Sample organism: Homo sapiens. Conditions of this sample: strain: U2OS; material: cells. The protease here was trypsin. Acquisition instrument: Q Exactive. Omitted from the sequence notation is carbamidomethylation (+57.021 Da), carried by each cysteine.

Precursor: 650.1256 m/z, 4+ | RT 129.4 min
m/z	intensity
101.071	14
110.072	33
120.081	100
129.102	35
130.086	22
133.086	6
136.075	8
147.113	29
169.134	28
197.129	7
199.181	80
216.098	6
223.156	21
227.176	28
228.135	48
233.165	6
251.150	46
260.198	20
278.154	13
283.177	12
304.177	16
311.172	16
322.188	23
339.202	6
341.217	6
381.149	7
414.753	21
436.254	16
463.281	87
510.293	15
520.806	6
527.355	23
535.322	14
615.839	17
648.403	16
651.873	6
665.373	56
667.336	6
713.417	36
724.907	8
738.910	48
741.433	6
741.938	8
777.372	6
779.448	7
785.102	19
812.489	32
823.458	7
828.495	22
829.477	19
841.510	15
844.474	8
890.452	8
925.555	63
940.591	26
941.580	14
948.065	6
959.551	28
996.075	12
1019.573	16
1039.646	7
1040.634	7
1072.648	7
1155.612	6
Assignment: HLAPPGLHPVPGGVFPVPPAAVVLMK - probable, 90%
Matched intensity: 59%; Backbone bonds with an ion: 12 of 25; Protein's organism: Homo sapiens; Observed mass: 2596.473 Da; Stretches of unproven order: H1-L2, P4-H8, P9-V10, P16-V17, P19-L24
Fragment matches: imm H = 110.072; imm F = 120.081; y(1)-H2O = 129.102; y(1)-NH3 = 130.086; y(1) = 147.113; int PV-CO = 169.134; int PV = 197.129; a(2) = 223.156; b(2) = 251.150; y(2) = 278.154; b(3)-H2O = 304.177; int VPGG = 311.172; b(3) = 322.188; int PAAV = 339.202; int AAVV = 341.217; y(8) 2+ = 414.753; int PPAAV = 436.254; y(9) 2+ = 463.281; b(10) 2+ = 510.293; int PPAAVV = 535.322; b(13) 2+ = 615.839; b(14) 2+ = 665.373; b(15) 2+ = 738.910; y(15) 2+ = 741.433; y(15) 2+ isotope = 741.938; b(8) = 823.458; y(8) = 828.495; y(9) = 925.555; b(10) = 1019.573